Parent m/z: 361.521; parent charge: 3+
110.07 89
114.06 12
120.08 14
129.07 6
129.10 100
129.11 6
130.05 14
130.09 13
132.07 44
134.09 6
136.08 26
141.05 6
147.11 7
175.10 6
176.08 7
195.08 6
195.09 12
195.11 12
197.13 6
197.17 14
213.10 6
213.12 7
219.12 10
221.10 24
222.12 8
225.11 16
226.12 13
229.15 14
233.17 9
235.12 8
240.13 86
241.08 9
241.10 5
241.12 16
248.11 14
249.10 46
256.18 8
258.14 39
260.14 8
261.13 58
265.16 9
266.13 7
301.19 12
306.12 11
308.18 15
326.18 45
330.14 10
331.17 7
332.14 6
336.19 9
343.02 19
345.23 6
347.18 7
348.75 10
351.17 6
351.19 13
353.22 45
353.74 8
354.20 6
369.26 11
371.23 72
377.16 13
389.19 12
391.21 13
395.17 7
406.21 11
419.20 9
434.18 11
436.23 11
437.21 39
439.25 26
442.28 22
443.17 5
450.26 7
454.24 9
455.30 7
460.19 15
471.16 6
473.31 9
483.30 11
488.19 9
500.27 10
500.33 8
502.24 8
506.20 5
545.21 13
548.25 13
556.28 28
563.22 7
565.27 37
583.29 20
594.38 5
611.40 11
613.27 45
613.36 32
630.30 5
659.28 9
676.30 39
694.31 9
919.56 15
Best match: KELEEQHGI
Est. probability: 99%
Runners-up: none
PTMs: none
Elemental formula: C46H75N13O17
Monoisotopic mass: 1081.5404 Da
Intensity explained: 32%
Cleavages seen: 5 of 8
Source protein: Transaldolase (TALDO1, P37837)
Organism: Homo sapiens
Measured neutral mass: 1081.541 Da
Peaks accounted for: y_3 +HGI (326.18); y_4 +Q (454.24); y_5 +E (583.29); b_2 +KE (258.14); b_3 +L (371.23); b_4 +E (500.27); y_4-H2O (436.23); y_4-NH3 (437.21); y_5-H2O (565.27); y_6-H2O (694.31); b_2-H2O (240.13); b_2-NH3 (241.12); b_3-H2O (353.22); b_3-NH3 (354.20); EQH-H2O internal (377.16); EQH internal (395.17); H immonium (110.07)

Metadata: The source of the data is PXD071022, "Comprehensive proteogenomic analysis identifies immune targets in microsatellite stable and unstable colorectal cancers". Material from Homo sapiens was analysed. Sample conditions: material: primary tumor tissue (large intestine); clinical group: colorectal adenocarcinoma; extract: HLA class I peptides (W6/32 immunoprecipitation). The spectra come from peptides that were not subjected to protease digestion. The measurements were made on Orbitrap Ascend.